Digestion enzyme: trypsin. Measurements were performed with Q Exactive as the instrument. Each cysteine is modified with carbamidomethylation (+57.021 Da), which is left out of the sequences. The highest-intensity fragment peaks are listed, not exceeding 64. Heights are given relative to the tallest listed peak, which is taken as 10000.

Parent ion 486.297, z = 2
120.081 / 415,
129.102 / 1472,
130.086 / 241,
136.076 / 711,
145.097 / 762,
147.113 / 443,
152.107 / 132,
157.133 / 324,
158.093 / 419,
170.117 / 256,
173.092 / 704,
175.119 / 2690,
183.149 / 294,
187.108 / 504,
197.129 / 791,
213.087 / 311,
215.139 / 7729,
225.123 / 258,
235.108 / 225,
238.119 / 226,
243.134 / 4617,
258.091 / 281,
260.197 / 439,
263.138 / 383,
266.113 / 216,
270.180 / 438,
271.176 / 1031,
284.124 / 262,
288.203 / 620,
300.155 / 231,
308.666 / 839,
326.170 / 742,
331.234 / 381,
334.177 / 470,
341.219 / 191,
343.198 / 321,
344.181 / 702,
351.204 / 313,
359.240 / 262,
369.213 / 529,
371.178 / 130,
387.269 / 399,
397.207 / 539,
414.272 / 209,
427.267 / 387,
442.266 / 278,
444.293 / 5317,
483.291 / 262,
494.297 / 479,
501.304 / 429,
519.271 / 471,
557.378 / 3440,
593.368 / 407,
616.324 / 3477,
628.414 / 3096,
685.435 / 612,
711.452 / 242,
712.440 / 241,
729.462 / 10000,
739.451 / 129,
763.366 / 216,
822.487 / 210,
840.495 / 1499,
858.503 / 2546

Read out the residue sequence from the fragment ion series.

Taking the precursor at m/z 486.297 with its charge of 2+, we get a neutral mass of 970.579 Da.

y ladder, read from the C-terminal end, beginning with water plus a proton (19.018):
y1 175.119: +156.101 = R
y2 288.203: +113.084 = L/I
y3 387.269: +99.066 = V
y4 444.293: +57.024 = G
y5 557.378: +113.085 = L/I
y6 628.414: +71.036 = A
y7 729.462: +101.048 = T
y8 858.503: +129.041 = E
From the end of the y ladder to the whole peptide (MH+): 113.08 = L/I

We read the b series from the N-terminus, starting from a proton (1.007):
b2 243.134: +242.127 = a gap (could be E + L/I, or K + N, in either order)
b3 344.181: +101.047 = T

Match = LETAIGVLR, mass (calc.) = 970.581 Da. The steps do not tell L from I, so the letters chosen there are not shown by the ladders.

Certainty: very strong
Peak assignments: 145.097 -> int. TA-CO; 158.093 -> y1-NH3; 173.092 -> int. TA; 175.119 -> y1; 215.139 -> a2; 225.123 -> b2-H2O; 243.134 -> b2; 270.180 -> int. IGV; 271.176 -> y2-NH3; 288.203 -> y2; 326.170 -> b3-H2O; 341.219 -> int. AIGV; 343.198 -> int. TAIG; 344.181 -> b3; 387.269 -> y3; 397.207 -> b4-H2O; 427.267 -> y4-NH3; 444.293 -> y4; 557.378 -> y5; 628.414 -> y6; 711.452 -> y7-H2O; 712.440 -> y7-NH3; 729.462 -> y7; 840.495 -> y8-H2O; 858.503 -> y8